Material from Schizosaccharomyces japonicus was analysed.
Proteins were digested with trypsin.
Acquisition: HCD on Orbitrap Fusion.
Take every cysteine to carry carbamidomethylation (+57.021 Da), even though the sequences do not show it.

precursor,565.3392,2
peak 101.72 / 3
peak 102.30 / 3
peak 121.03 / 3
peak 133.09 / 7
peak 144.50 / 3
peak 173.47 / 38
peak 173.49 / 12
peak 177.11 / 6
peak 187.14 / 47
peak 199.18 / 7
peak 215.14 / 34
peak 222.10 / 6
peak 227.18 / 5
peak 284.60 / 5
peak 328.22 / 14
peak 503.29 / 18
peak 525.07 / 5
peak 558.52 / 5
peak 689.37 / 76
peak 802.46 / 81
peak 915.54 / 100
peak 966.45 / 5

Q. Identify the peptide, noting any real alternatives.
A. TIILWNLTR
Chance of being right: 0.99

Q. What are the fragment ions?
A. {"y7": 915.54, "y6": 802.46, "y5": 689.37, "a2": 187.14, "b2": 215.14, "y4": 503.29, "b3": 328.22, "internal II-CO": 199.18, "internal II": 227.18}